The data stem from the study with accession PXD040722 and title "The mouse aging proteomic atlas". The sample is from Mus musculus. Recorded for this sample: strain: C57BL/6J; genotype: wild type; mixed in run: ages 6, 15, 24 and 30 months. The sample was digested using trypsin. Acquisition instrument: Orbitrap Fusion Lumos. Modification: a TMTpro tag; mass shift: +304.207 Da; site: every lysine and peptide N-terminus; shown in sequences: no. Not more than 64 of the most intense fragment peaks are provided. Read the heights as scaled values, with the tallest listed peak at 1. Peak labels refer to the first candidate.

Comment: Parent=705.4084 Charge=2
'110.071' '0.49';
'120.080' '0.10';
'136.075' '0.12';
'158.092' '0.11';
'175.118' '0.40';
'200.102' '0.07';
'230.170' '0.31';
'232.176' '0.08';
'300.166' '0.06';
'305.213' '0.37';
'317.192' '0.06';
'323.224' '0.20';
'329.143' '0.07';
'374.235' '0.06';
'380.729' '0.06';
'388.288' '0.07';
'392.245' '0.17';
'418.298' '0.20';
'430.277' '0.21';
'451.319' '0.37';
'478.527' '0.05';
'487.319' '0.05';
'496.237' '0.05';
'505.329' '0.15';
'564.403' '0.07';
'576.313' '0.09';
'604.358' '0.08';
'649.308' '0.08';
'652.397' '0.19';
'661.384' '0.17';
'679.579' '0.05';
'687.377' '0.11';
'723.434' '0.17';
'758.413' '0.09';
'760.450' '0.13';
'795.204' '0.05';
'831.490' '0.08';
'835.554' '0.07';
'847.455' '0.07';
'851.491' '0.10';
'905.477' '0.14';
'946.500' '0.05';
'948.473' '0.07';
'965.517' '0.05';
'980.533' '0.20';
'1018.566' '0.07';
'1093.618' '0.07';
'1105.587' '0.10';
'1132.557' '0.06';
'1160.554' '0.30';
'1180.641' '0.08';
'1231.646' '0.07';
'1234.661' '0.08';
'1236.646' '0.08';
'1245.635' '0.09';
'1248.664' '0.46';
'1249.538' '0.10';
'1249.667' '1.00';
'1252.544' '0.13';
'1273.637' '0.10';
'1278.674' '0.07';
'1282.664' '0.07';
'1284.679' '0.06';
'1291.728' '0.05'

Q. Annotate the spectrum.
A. imm. F at 120.08, y1-NH3 at 158.09, y1 at 175.12, y3-NH3 at 300.17, whole tag at 305.21, y3 at 317.19, internal-AQE at 329.14, b1 at 392.25, y4 at 430.28, b2-H2O at 487.32, b2 at 505.33, b3 at 652.40, y6 at 687.38, b4 at 723.43, y7 at 758.41, b5 at 851.49, y8 at 905.48, b6 at 980.53, y9 at 1018.57, b7 at 1093.62

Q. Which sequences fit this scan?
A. SIFAQEIAAR, probability 0.99

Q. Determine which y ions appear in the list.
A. y1, y3, y4, y6, y7, y8 and y9.

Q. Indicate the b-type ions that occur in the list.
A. b1, b2, b3, b4, b5, b6 and b7.